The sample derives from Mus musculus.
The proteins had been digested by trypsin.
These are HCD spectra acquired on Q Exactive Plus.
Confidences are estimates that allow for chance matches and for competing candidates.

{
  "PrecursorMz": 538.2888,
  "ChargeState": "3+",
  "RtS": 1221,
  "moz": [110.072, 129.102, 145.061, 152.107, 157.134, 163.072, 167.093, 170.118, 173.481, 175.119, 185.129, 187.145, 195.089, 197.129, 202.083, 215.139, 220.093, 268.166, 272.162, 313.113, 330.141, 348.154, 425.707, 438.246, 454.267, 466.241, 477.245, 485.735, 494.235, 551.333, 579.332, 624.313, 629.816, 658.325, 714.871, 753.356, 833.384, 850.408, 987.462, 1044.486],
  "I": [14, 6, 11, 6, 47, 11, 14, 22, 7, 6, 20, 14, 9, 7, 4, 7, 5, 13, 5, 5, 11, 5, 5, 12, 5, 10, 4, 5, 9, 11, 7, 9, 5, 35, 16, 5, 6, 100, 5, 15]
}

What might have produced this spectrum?
ALIGK(hib)GHPEFSTNR
Assignment confidence: probable

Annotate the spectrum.
850.408 (y7), 157.134 (a2), 658.325 (y11^2), 185.129 (b2), 714.871 (y12^2), 1044.486 (y9), 110.072 (imm H), 167.093 (int(GH-CO)), 466.241 (int(GK(hib)GH)), 494.235 (y8^2), 195.089 (int(GH)), 624.313 (y5), 175.119 (y1), 833.384 (y7-NH3), 629.816 (y10^2), 753.356 (y6), 425.707 (y7^2), 987.462 (y8), 272.162 (int(GK(hib))), 477.245 (y4)

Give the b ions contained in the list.
b2.

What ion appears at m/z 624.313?
mz=624.313; ion=y5; description=the last 5 residues (FSTNR), charge 1+

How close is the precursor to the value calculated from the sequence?
The m/z calculates to 538.2862, so the error is +4.7 ppm.